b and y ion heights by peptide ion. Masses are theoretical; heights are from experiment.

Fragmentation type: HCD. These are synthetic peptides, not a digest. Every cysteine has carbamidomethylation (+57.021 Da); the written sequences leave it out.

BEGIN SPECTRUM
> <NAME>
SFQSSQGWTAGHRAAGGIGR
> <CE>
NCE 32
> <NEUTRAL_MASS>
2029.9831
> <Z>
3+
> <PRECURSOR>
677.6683
# Product m/z | Int. | assignment
175.12 | 5 | y1
235.11 | 19 | b2
363.17 | 6 | b3
476.27 | 8 | y10(2+)
511.78 | 7 | y11(2+)
562.31 | 18 | y12(2+)
655.35 | 13 | y13(2+)
683.86 | 65 | y14(2+)
747.89 | 26 | y15(2+)
791.40 | 63 | y16(2+)
834.92 | 100 | y17(2+)
898.95 | 48 | y18(2+)
END SPECTRUM

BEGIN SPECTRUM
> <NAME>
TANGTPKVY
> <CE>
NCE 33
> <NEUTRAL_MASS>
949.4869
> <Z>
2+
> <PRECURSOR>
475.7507
# Product m/z | Int. | assignment
173.09 | 66 | b2
182.08 | 39 | y1
253.65 | 3 | y4(2+)
281.15 | 9 | y2
287.14 | 3 | b3
344.16 | 4 | b4
409.24 | 10 | y3
445.20 | 4 | b5
506.30 | 100 | y4
607.34 | 7 | y5
664.37 | 12 | y6
670.35 | 2 | b7
769.42 | 5 | b8
778.41 | 35 | y7
849.45 | 5 | y8
END SPECTRUM

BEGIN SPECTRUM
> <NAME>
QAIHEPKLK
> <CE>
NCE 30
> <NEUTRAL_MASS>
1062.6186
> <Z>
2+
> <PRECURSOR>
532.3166
# Product m/z | Int. | assignment
147.11 | 100 | y1
200.10 | 43 | b2
260.20 | 43 | y2
313.19 | 20 | b3
376.23 | 39 | y6(2+)
432.77 | 26 | y7(2+)
459.26 | 7 | b8(2+)
468.29 | 17 | y8(2+)
485.34 | 90 | y4
579.29 | 18 | b5
614.39 | 33 | y5
751.45 | 58 | y6
804.44 | 6 | b7
864.53 | 36 | y7
935.57 | 13 | y8
END SPECTRUM

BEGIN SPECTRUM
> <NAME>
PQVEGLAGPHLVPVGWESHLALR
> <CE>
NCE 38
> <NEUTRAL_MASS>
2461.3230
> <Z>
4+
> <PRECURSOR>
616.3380
# Product m/z | Int. | assignment
175.12 | 64 | y1
226.12 | 100 | b2
288.20 | 8 | y2
305.20 | 14 | y5(2+)
325.19 | 26 | b3
348.71 | 13 | y6(2+)
359.24 | 33 | y3
413.23 | 10 | y7(2+)
472.32 | 54 | y4
493.76 | 48 | b10(2+)
534.78 | 23 | y9(2+)
550.30 | 22 | b11(2+)
584.32 | 12 | y10(2+)
599.83 | 23 | b12(2+)
609.38 | 27 | y5
624.34 | 18 | b6
632.84 | 36 | y11(2+)
682.38 | 11 | y12(2+)
696.42 | 67 | y6
746.41 | 15 | y21(3+)
807.45 | 15 | y14(2+)
825.46 | 43 | y7
1011.54 | 11 | y8
1068.56 | 46 | y9
1069.58 | 35 | y20(2+)
1264.68 | 43 | y11
END SPECTRUM

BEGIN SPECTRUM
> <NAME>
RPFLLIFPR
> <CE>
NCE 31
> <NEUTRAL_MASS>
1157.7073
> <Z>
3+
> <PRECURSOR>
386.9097
# Product m/z | Int. | assignment
136.59 | 1 | y2(2+)
175.12 | 40 | y1
210.12 | 4 | y3(2+)
254.16 | 17 | b2
272.17 | 58 | y2
314.20 | 1 | b5(2+)
401.23 | 69 | b3
419.24 | 89 | y3
514.31 | 100 | b4
532.32 | 96 | y4
627.40 | 67 | b5
645.41 | 26 | y5
740.48 | 10 | b6
758.49 | 1 | y6
END SPECTRUM

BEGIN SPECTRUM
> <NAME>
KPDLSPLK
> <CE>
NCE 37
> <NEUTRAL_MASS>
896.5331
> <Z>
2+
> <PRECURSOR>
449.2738
# Product m/z | Int. | assignment
147.11 | 56 | y1
226.15 | 10 | b2
260.20 | 17 | y2
271.15 | 1 | b5(2+)
279.19 | 1 | y5(2+)
319.68 | 1 | b6(2+)
341.18 | 4 | b3
357.25 | 100 | y3
376.22 | 1 | b7(2+)
385.23 | 13 | y7(2+)
444.28 | 27 | y4
454.27 | 8 | b4
541.30 | 52 | b5
557.37 | 21 | y5
638.35 | 4 | b6
672.39 | 19 | y6
751.43 | 8 | b7
769.45 | 41 | y7
END SPECTRUM